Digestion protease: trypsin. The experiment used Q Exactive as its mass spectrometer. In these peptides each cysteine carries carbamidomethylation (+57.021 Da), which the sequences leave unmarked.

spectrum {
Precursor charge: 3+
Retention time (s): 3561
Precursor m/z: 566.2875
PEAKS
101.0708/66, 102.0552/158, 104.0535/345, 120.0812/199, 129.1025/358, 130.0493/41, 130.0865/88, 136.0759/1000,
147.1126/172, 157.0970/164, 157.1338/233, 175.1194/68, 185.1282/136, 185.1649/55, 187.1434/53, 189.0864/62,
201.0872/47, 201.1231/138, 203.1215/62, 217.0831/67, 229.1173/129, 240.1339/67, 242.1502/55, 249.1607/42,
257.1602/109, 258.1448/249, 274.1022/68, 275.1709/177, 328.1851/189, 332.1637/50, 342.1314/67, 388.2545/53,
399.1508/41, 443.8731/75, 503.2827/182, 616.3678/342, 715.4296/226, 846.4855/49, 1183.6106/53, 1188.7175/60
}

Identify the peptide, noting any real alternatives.
IAESEGYTMVLDLQK (prob. 99%)

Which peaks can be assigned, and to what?
147.1126 -> y1 | 275.1709 -> y2 | 388.2545 -> y3 | 503.2827 -> y4 | 616.3678 -> y5 | 715.4296 -> y6 | 185.1282 -> b2 | 129.1025 -> y1-H2O | 130.0865 -> y1-NH3 | 257.1602 -> y2-H2O | 258.1448 -> y2-NH3 | 157.1338 -> a2 | 189.0864 -> int. ES-CO | 201.0872 -> int. AE | 201.1231 -> int. LD-CO | 217.0831 -> int. ES | 229.1173 -> int. LD | 242.1502 -> int. LQ | 274.1022 -> int. SEG | 328.1851 -> int. VLD | 332.1637 -> int. TMV | 101.0708 -> immonium Q | 102.0552 -> immonium E | 104.0535 -> immonium M | 136.0759 -> immonium Y